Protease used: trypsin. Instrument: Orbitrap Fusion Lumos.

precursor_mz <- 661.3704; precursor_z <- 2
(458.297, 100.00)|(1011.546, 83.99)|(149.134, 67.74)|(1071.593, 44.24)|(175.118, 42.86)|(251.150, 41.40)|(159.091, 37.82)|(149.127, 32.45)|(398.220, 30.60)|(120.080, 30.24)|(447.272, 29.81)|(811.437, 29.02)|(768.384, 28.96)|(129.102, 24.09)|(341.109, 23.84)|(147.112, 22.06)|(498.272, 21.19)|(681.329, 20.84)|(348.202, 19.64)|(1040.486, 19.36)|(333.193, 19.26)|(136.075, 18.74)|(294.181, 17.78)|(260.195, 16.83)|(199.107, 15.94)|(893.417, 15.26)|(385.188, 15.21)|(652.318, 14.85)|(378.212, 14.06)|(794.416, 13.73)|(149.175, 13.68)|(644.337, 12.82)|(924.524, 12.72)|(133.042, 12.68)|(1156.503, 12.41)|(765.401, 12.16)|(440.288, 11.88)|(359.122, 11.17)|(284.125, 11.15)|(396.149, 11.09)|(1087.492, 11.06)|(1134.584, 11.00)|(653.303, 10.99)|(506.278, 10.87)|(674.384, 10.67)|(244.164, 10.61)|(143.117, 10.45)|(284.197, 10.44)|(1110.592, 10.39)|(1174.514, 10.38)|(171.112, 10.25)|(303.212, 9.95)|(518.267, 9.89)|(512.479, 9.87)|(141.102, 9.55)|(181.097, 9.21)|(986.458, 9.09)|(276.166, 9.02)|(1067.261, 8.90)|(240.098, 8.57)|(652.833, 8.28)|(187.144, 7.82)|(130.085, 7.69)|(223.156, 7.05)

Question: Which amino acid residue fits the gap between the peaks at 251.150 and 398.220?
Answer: The peaks are 147.070 apart, matching phenylalanine (F) with residue mass 147.068.

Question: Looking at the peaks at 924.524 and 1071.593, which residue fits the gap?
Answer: Difference 147.069, in line with phenylalanine (F) (residue mass 147.068).

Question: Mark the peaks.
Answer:
- y9, 1071.593
- y1, 175.118
- b2, 251.150
- b3, 398.220
- F immonium, 120.080
- y7, 811.437
- y5^2, 294.181
- y7-NH3, 794.416
- y8, 924.524
- y6, 674.384
- a2, 223.156

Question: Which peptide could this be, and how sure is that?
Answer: LHFLHSDLALR - confident

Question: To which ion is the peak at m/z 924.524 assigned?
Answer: It is y8 at m/z 924.524: the last 8 residues (LHSDLALR), charge 1+.